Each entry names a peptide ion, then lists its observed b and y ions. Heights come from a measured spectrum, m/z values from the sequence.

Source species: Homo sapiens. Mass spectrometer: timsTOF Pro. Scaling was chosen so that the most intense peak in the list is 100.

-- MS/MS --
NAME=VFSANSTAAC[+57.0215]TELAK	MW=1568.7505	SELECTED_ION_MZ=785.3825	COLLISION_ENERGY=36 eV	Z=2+
247.1441 <97> <b_2>
331.2340 <24> <y_3>
334.1761 <87> <b_3>
405.2133 <100> <b_4>
460.2766 <23> <y_4>
519.2562 <28> <b_5>
561.3243 <54> <y_5>
606.2882 <12> <b_6>
707.3359 <74> <b_7>
721.3549 <56> <y_6>
778.3730 <25> <b_8>
792.3920 <52> <y_7>
849.4101 <11> <b_9>
863.4291 <72> <y_8>
964.4768 <47> <y_9>
1009.4407 <26> <b_10>
1051.5088 <11> <y_10>
1165.5518 <27> <y_11>
1323.6208 <24> <y_13>

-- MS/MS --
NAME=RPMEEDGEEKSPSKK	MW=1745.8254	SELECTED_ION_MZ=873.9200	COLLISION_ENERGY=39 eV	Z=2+
254.1611 <29> <b_2>
275.2078 <97> <y_2>
459.2926 <90> <y_4>
514.2442 <32> <b_4>
546.3246 <39> <y_5>
643.2868 <33> <b_5>
674.4196 <100> <y_6>
758.3138 <36> <b_6>
803.4622 <94> <y_7>
944.3778 <70> <b_8>
989.5262 <16> <y_9>
1073.4204 <42> <b_9>
1201.5154 <14> <b_10>
1288.5474 <32> <b_11>

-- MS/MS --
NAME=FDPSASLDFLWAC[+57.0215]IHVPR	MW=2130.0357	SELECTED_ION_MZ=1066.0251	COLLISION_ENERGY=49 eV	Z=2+
272.1717 <73> <y_2>
360.1554 <29> <b_3>
371.2401 <60> <y_3>
508.2990 <100> <y_4>
605.2566 <97> <b_6>
621.3831 <44> <y_5>
781.4138 <39> <y_6>
852.4509 <31> <y_7>
980.4360 <61> <b_9>
1038.5302 <87> <y_8>
1093.5200 <13> <b_10>
1298.6826 <13> <y_10>

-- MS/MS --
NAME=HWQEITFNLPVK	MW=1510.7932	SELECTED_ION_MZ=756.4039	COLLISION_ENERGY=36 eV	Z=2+
324.1455 <100> <b_2>
343.2340 <87> <y_3>
452.2041 <71> <b_3>
456.3181 <37> <y_4>
570.3610 <14> <y_5>
581.2466 <80> <b_4>
694.3307 <41> <b_5>
795.3784 <35> <b_6>
818.4771 <10> <y_7>
931.5612 <24> <y_8>
942.4468 <31> <b_7>
1056.4897 <39> <b_8>
1060.6038 <48> <y_9>
1169.5739 <43> <b_9>
1188.6624 <25> <y_10>

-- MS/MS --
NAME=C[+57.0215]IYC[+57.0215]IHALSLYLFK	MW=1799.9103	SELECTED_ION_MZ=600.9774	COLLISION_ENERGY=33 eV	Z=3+
274.1220 <29> <b_2>
294.1812 <58> <y_2>
407.2653 <26> <y_3>
424.1831 <50> <b_6^2>
437.1853 <100> <b_3>
459.7017 <43> <b_7^2>
546.3160 <40> <y_9^2>
559.7597 <74> <b_9^2>
570.3286 <25> <y_4>
597.2159 <12> <b_4>
616.3018 <10> <b_10^2>
682.8734 <25> <y_11^2>
683.4127 <90> <y_5>
754.3754 <50> <b_12^2>
764.4050 <81> <y_12^2>
770.4447 <40> <y_6>
820.9471 <32> <y_13^2>
883.5287 <20> <y_7>
918.3961 <43> <b_7>
954.5659 <56> <y_8>
1091.6248 <10> <y_9>
1118.5122 <37> <b_9>

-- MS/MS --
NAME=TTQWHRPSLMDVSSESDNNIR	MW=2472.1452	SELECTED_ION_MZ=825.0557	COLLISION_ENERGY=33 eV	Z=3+
331.1612 <48> <b_3>
497.7463 <89> <b_8^2>
516.2889 <62> <y_4>
654.2994 <45> <b_5>
718.3478 <59> <y_6>
726.8563 <71> <b_12^2>
740.3408 <16> <y_13^2>
770.3723 <100> <b_13^2>
832.3832 <61> <y_15^2>
847.3904 <65> <y_7>
878.4096 <30> <b_15^2>
910.4338 <29> <y_16^2>
934.4225 <69> <y_8>
978.9633 <98> <y_17^2>
1021.4545 <27> <y_9>
1072.0029 <34> <y_18^2>
1235.5498 <12> <y_11>